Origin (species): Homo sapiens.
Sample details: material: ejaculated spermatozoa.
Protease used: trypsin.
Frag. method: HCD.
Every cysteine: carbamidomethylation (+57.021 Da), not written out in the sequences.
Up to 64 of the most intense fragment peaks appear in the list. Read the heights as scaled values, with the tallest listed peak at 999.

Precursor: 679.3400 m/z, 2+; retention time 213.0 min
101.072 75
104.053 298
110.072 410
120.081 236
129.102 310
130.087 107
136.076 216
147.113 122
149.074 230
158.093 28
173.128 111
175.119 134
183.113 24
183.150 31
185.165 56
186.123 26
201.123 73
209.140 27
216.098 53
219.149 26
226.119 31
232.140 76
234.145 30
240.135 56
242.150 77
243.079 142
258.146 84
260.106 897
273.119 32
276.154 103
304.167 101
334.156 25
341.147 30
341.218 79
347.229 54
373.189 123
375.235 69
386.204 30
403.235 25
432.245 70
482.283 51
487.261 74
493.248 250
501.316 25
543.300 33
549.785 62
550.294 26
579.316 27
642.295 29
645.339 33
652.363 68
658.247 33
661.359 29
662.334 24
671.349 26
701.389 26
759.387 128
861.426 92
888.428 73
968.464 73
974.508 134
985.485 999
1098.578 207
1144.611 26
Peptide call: MQLPENYLHGR (confidence 0.99)
Elemental formula: C59H92N18O17S | Calculated monoisotopic mass: 1356.6609 Da | Protein match: Tripartite motif-containing protein 42 (TRIM42, Q8IWZ5) | Residues: 203-213 | Taxon: Homo sapiens | Neutral mass: 1356.665 Da | Stretches of unproven order: M1-Q2, L8-H9
Peak assignments:
101.072 75 imm(Q)
104.053 298 imm(M)
110.072 410 imm(H)
120.081 236 none
129.102 310 none
130.087 107 none
136.076 216 imm(Y)
147.113 122 none
149.074 230 none
158.093 28 y1-NH3
173.128 111 none
175.119 134 y1
183.113 24 none
183.150 31 none
185.165 56 none
186.123 26 none
201.123 73 none
209.140 27 none
216.098 53 none
219.149 26 none
226.119 31 none
232.140 76 y2
234.145 30 none
240.135 56 none
242.150 77 internal QL
243.079 142 b2-NH3
258.146 84 none
260.106 897 b2
273.119 32 none
276.154 103 none
304.167 101 none
334.156 25 none
341.147 30 internal PEN
341.218 79 none
347.229 54 none
373.189 123 b3
375.235 69 none
386.204 30 none
403.235 25 none
432.245 70 none
482.283 51 y4
487.261 74 none
493.248 250 y8++
501.316 25 none
543.300 33 none
549.785 62 y9++
550.294 26 none
579.316 27 none
642.295 29 none
645.339 33 y5
652.363 68 none
658.247 33 none
661.359 29 none
662.334 24 none
671.349 26 none
701.389 26 none
759.387 128 y6
861.426 92 none
888.428 73 y7
968.464 73 y8-NH3
974.508 134 none
985.485 999 y8
1098.578 207 y9
1144.611 26 none